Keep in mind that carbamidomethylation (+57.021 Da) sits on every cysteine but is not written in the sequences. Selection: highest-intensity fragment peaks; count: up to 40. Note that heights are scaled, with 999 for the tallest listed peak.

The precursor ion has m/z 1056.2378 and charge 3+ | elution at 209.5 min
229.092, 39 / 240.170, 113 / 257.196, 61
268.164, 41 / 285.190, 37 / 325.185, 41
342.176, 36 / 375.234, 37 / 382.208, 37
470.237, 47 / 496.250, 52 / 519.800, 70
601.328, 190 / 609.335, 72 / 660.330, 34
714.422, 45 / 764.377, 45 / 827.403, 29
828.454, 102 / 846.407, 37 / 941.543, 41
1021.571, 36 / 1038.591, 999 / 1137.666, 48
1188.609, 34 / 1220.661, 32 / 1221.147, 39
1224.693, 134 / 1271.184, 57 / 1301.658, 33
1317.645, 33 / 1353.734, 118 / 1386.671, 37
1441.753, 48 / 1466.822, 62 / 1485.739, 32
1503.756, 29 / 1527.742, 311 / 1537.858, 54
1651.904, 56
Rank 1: (+43.01)-KLNNLTFLYLDHNALESVPLNLPESLR
How sure: 99%
Elemental formula: C143H228N38O43
Precursor error: +2.9 ppm
Backbone bonds with an ion: 15 of 26
From protein: Mimecan (OGN, P20774)
Position in protein: 211-237
Protein's organism: Homo sapiens
Residues whose order the peaks leave open: K1-L2, N3-L5, F7-H12, P23-E24, S25-R27
Assignments: int(NN) (229.092), a2 (257.196), b2-NH3 (268.164), b2 (285.190), int(PLN) (325.185), int(LNN) (342.176), y3 (375.234), b3-NH3 (382.208), b4-NH3 (496.250), y9^2 (519.800), y5 (601.328), b5-NH3 (609.335), y6 (714.422), y7 (828.454), y8 (941.543), y9-NH3 (1021.571), y9 (1038.591), y10 (1137.666), y21^2 (1220.661), y11 (1224.693), y22^2 (1271.184), y12 (1353.734), y25^2 (1441.753), y13 (1466.822), y14 (1537.858), y15 (1651.904)

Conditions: Sample species: Homo sapiens. Recorded for this sample: material: saphenous vein tissue; clinical group: normal saphenous vein; extract: 4 M guanidine hydrochloride extract. The digest was prepared with trypsin. Which fragmentation method? HCD.